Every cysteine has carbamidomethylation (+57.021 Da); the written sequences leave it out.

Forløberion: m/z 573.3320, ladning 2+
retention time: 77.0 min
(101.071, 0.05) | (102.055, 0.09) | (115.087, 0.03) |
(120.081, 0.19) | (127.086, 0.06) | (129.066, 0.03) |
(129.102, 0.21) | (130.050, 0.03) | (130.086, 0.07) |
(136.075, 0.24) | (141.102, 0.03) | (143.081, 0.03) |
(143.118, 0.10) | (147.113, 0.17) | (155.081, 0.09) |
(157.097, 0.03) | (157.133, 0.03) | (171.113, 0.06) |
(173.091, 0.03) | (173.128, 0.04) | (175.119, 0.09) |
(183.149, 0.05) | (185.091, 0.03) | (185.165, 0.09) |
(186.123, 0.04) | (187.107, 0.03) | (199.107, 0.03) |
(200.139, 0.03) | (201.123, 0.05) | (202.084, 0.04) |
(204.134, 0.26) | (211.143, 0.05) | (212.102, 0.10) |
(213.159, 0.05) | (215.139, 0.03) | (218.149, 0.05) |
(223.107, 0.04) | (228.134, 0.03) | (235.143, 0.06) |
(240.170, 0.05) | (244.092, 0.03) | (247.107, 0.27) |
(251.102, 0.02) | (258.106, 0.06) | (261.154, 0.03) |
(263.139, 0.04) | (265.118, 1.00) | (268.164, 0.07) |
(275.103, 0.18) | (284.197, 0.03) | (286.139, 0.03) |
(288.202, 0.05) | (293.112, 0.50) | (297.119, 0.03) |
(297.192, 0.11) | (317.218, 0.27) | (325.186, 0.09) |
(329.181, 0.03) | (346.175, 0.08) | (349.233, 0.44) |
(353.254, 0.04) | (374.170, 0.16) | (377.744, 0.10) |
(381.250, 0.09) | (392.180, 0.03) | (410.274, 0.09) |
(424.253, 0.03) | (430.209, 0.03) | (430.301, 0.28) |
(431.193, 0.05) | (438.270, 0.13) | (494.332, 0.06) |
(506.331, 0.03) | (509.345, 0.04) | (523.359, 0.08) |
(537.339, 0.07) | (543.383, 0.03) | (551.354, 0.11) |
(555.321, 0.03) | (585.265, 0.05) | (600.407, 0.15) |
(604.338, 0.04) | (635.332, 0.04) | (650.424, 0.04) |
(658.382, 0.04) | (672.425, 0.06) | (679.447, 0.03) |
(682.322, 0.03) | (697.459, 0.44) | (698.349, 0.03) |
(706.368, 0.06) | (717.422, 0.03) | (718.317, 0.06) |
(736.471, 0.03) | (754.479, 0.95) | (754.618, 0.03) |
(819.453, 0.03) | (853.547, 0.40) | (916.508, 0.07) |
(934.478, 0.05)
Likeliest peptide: EYVGPGIILGK
Conf.: 0.99
Formula: C54H88N12O15 | Calculated monoisotopic mass: 1144.6492 Da | Precursor mass error: +0.2 ppm | Bonds covered: 9 of 10 | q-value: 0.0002 | Precursor neutral mass: 1144.649 Da
Peak identities: 102.06 is a_1; 127.09 is internal GP-CO; 129.10 is y_1-H2O; 130.09 is y_1-NH3; 136.08 is Y immonium; 143.12 is internal GI-CO; 147.11 is y_1; 155.08 is internal GP; 157.10 is internal VG; 171.11 is internal GI; 186.12 is y_2-H2O; 187.11 is y_2-NH3; 204.13 is y_2; 212.10 is internal GPG; 235.14 is internal YV-CO; 263.14 is internal YV; 265.12 is a_2; 268.16 is internal PGI; 275.10 is b_2-H2O; 284.20 is internal GII; 293.11 is b_2; 317.22 is y_3; 325.19 is internal GPGI; 349.23 is y_7 2+; 374.17 is b_3-H2O; 377.74 is y_8 2+; 381.25 is internal PGII; 392.18 is b_3; 430.30 is y_4; 431.19 is b_4-H2O; 494.33 is internal PGIIL; 543.38 is y_5; 551.35 is internal PGIILG; 585.27 is b_6-H2O; 600.41 is y_6; 697.46 is y_7; 698.35 is b_7-H2O; 754.48 is y_8; 853.55 is y_9

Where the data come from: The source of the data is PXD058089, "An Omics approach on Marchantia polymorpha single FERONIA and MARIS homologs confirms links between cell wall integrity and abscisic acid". The sample was sourced from Marchantia polymorpha. Sample conditions: run type: fraction series; material: thallus with rhizoids; pooled conditions: Tak-1, Tak-2, Mpfer-1, Mpmri-1; extract: strong cation exchange fractionation; fraction: SCX fraction 5. Digestion of the proteins employed trypsin. Peptides were fragmented with HCD and the spectra were recorded on Q Exactive Plus.